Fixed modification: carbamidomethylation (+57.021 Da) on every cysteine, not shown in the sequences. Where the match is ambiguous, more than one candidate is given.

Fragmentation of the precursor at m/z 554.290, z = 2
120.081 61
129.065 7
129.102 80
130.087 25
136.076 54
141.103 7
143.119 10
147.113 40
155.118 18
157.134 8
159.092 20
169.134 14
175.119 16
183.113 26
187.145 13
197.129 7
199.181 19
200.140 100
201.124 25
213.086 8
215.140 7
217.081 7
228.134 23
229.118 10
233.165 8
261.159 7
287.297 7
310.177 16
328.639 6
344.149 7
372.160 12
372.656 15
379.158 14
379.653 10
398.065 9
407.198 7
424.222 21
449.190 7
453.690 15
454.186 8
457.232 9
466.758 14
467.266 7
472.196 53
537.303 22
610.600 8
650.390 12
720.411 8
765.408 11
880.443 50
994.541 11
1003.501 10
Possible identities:
#1 NLDDILNYK 0.99
PTMs: none; Theoretical neutral mass: 1106.5608 Da; Intensity explained: 48%; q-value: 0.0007
Annotated peaks: y1-H2O+ 129.102 | y1-NH3+ 130.087 | Imm-Y 136.076 | y1+ 147.113 | a2+ 200.140 | b2+ 228.134 | y2+ 310.177 | y3-NH3+ 407.198 | y3+ 424.222 | internal-LDDI 457.232 | y4+ 537.303 | y5+ 650.390 | y6+ 765.408 | y7+ 880.443

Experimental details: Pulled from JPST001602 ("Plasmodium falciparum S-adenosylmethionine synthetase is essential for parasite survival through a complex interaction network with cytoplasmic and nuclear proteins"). Conditions of this sample: organism: Plasmodium falciparum; strain: NF54; extract: streptavidin pull-down of biotinylated proteins; method: nanoLC-MS/MS Orbitrap Exploris 480 DDA positive mode. Digested with trypsin. Method used for fragmentation: HCD.